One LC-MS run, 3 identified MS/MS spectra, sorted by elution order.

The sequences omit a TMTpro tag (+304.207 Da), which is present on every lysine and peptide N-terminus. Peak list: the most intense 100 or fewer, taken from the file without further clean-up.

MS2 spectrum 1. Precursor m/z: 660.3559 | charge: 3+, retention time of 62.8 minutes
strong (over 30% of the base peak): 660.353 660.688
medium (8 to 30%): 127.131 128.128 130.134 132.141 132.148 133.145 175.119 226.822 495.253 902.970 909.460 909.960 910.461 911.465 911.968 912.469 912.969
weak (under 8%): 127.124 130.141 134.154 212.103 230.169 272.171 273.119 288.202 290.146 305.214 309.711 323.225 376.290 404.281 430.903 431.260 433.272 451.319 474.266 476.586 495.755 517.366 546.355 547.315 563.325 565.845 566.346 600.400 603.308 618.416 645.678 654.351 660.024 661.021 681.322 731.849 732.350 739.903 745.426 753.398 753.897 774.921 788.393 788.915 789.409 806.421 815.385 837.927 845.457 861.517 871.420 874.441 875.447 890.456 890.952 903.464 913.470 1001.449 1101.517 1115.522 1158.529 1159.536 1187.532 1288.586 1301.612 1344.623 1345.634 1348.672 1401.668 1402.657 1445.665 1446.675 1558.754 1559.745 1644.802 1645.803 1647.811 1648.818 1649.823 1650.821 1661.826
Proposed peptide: VITWGETREEAIDR [99%]
Precursor neutral mass: 1978.046 Da
Fragment ions:
- 175.119: y1
- 290.146: y2
- 474.266: y4
- 603.308: y5
- 732.350: y6
- 495.253: y8²⁺
- 681.322: y11²⁺
- 731.849: y12²⁺
- 788.393: y13²⁺
- 404.281: b1
- 517.366: b2
- 618.416: b3
- 861.517: b5
- 753.398: b10²⁺
- 788.915: b11²⁺
- 845.457: b12²⁺
- 902.970: b13²⁺
- 273.119: y2-NH3
- 871.420: y7-NH3
- 1101.517: y9-NH3
- 1158.529: y10-NH3
- 1344.623: y11-NH3
- 1445.665: y12-NH3
- 1558.754: y13-NH3
- 600.400: b3-H2O
- 376.290: a1
- 654.351: p-H2O³⁺
- 660.353: p³⁺
- 305.214: intact tag
- 127.124: tag reporter
- 127.131: tag reporter
- 128.128: tag reporter
- 130.134: tag reporter
- 130.141: tag reporter
- 132.141: tag reporter
- 132.148: tag reporter
- 133.145: tag reporter
- 134.154: tag reporter
- 495.755: y8²⁺ isotope
- 660.688: p³⁺ isotope
- 661.021: p³⁺ 2nd isotope
- 753.897: b10²⁺ isotope
- 903.464: b13²⁺ isotope
- 1159.536: y10-NH3 isotope
- 1345.634: y11-NH3 isotope
- 1446.675: y12-NH3 isotope
- 1559.745: y13-NH3 isotope

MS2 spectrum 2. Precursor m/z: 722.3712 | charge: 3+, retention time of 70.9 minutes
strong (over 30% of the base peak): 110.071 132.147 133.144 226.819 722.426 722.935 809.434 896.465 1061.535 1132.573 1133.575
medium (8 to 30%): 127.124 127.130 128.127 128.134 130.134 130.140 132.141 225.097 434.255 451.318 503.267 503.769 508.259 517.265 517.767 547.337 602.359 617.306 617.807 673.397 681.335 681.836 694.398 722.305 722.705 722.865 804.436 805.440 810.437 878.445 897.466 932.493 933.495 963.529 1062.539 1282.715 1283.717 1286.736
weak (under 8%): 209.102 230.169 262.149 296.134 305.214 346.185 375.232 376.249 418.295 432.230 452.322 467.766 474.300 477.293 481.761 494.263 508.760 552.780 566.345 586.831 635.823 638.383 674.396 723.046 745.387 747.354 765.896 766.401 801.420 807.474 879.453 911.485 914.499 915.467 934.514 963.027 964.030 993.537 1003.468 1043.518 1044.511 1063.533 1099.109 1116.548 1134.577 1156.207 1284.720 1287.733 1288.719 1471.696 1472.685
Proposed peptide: ELFDSHAEQMAQVISR [99%]
Precursor neutral mass: 2164.092 Da
Fragment ions:
- 262.149: y2
- 375.232: y3
- 474.300: y4
- 602.359: y5
- 673.397: y6
- 804.436: y7
- 932.493: y8
- 1061.535: y9
- 1132.573: y10
- 1471.696: y13
- 434.255: b1
- 547.337: b2
- 694.398: b3
- 809.434: b4
- 896.465: b5
- 517.265: b6²⁺
- 552.780: b7²⁺
- 617.306: b8²⁺
- 681.335: b9²⁺
- 915.467: y8-NH3
- 1043.518: y9-H2O
- 878.445: b5-H2O
- 508.259: b6-H2O²⁺
- 209.102: internal-HA
- 225.097: internal-SH
- 296.134: internal-SHA
- 110.071: imm H
- 305.214: intact tag
- 127.124: tag reporter
- 127.130: tag reporter
- 128.127: tag reporter
- 128.134: tag reporter
- 130.134: tag reporter
- 130.140: tag reporter
- 132.141: tag reporter
- 132.147: tag reporter
- 133.144: tag reporter
- 508.760: b6-H2O²⁺ isotope
- 517.767: b6²⁺ isotope
- 617.807: b8²⁺ isotope
- 674.396: y6 isotope
- 681.836: b9²⁺ isotope
- 805.440: y7 isotope
- 810.437: b4 isotope
- 879.453: b5-H2O isotope
- 897.466: b5 isotope
- 933.495: y8 isotope
- 1062.539: y9 isotope
- 1133.575: y10 isotope
- 1134.577: y10 2nd isotope

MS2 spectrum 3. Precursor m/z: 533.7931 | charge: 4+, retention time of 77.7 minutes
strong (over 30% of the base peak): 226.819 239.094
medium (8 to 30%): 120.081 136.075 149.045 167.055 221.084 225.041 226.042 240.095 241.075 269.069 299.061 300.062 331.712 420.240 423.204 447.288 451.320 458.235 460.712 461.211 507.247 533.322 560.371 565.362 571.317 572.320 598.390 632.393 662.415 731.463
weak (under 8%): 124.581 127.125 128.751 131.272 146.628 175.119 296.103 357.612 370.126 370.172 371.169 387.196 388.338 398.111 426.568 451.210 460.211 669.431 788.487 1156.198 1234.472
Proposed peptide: DIVVFYAEGGDPNK [90%]
Precursor neutral mass: 2131.143 Da
Fragment ions:
- 451.320: y1
- 565.362: y2
- 662.415: y3
- 331.712: y3²⁺
- 420.240: b1
- 632.393: b3
- 731.463: b4
- 120.081: imm F
- 136.075: imm Y
- 127.125: tag reporter

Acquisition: Sampled organism(s): Bdellovibrio bacteriovorus HD100. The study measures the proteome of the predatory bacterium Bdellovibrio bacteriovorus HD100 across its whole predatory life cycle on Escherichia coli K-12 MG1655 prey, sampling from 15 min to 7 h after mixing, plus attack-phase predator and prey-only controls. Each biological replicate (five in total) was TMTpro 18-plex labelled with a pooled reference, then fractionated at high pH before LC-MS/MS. The digestion used trypsin. MS instrument: Orbitrap Fusion Lumos.